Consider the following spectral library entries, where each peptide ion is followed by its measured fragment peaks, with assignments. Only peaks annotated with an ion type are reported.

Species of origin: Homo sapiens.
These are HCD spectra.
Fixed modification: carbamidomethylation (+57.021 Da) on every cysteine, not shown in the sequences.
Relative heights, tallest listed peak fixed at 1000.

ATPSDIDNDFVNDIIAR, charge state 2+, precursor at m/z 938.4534
Ion at 145.097, int. 61 = a2
Ion at 157.097, int. 92 = int(PS-CO)
Ion at 173.091, int. 59 = b2
Ion at 175.119, int. 155 = y1
Ion at 185.092, int. 147 = int(PS)
Ion at 246.156, int. 256 = y2
Ion at 282.108, int. 149 = int(PSD-H2O)
Ion at 300.118, int. 676 = int(PSD)
Ion at 359.239, int. 275 = y3
Ion at 413.202, int. 192 = int(PSDI)
Ion at 454.190, int. 71 = b5-H2O
Ion at 472.323, int. 305 = y4
Ion at 528.230, int. 344 = int(PSDID)
Ion at 567.275, int. 80 = b6-H2O
Ion at 587.351, int. 126 = y5
Ion at 642.273, int. 53 = int(PSDIDN)
Ion at 701.393, int. 509 = y6
Ion at 800.461, int. 401 = y7
Ion at 843.411, int. 83 = y15-H2O^2+
Ion at 843.907, int. 146 = y15-NH3^2+
Ion at 852.413, int. 1000 = y15^2+
Ion at 929.454, int. 50 = precursor-H2O^2+
Ion at 947.530, int. 547 = y8
Ion at 1062.557, int. 289 = y9
Ion at 1176.599, int. 446 = y10
Ion at 1274.600, int. 58 = y11-NH3
Ion at 1291.625, int. 753 = y11
Ion at 1404.711, int. 207 = y12
Ion at 1519.734, int. 172 = y13
Ion at 1606.766, int. 128 = y14
Ion at 1703.819, int. 83 = y15
Confidence: 0.99

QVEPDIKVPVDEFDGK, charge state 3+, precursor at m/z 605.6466
Ion at 129.102, int. 1000 = y1-H2O
Ion at 147.113, int. 117 = y1
Ion at 200.139, int. 281 = a2
Ion at 204.134, int. 288 = y2
Ion at 228.133, int. 118 = b2
Ion at 326.171, int. 138 = int(VEP)
Ion at 339.165, int. 125 = b3-H2O
Ion at 453.712, int. 387 = y8^2+
Ion at 454.266, int. 109 = int(PDIK)
Ion at 486.917, int. 109 = y13^3+
Ion at 551.246, int. 311 = b5-H2O
Ion at 595.269, int. 120 = y5
Ion at 710.299, int. 363 = y6
Ion at 729.870, int. 123 = y13^2+
Ion at 809.368, int. 130 = y7
Ion at 906.419, int. 986 = y8
Ion at 1005.477, int. 115 = y9
Ion at 1006.483, int. 117 = y9 13C
Confidence: 0.99

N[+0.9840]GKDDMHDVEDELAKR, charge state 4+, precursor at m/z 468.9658
Ion at 175.119, int. 511 = y1
Ion at 244.170, int. 272 = y4^2+
Ion at 299.686, int. 373 = y5-H2O^2+
Ion at 303.214, int. 382 = y2
Ion at 374.250, int. 1000 = y3
Ion at 404.538, int. 221 = y10^3+
Ion at 440.208, int. 265 = y15^4+
Ion at 448.220, int. 422 = y11^3+
Ion at 457.669, int. 330 = b8^2+
Ion at 464.708, int. 259 = precursor-NH3^4+
Ion at 487.335, int. 421 = y4
Ion at 531.204, int. 357 = b5
Ion at 537.773, int. 226 = y9^2+
Ion at 538.279, int. 272 = y9^2+ 13C
Ion at 571.726, int. 229 = b10^2+
Ion at 616.377, int. 209 = y5
Ion at 629.235, int. 356 = b11^2+
Confidence: 0.99

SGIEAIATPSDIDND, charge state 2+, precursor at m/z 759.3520
Ion at 230.077, int. 143 = y2-H2O
Ion at 231.061, int. 146 = y2-NH3
Ion at 248.088, int. 173 = y2
Ion at 258.144, int. 180 = b3
Ion at 282.107, int. 100 = int(PSD-H2O)
Ion at 300.119, int. 452 = int(PSD)
Ion at 314.171, int. 123 = int(IEA)
Ion at 346.088, int. 121 = y3-NH3
Ion at 363.114, int. 106 = y3
Ion at 369.177, int. 138 = b4-H2O
Ion at 385.207, int. 250 = int(EAIA)
Ion at 387.186, int. 141 = b4
Ion at 401.164, int. 101 = int(TPSD)
Ion at 413.203, int. 327 = int(PSDI)
Ion at 430.229, int. 216 = a5
Ion at 440.212, int. 245 = b5-H2O
Ion at 458.223, int. 610 = b5
Ion at 528.229, int. 482 = int(PSDID)
Ion at 543.314, int. 132 = a6
Ion at 553.299, int. 106 = b6-H2O
Ion at 571.307, int. 270 = b6
Ion at 725.382, int. 161 = b8-H2O
Ion at 757.296, int. 119 = y7-H2O
Ion at 775.308, int. 1000 = y7
Ion at 859.331, int. 128 = y8-NH3
Ion at 876.354, int. 228 = y8
Confidence: 0.99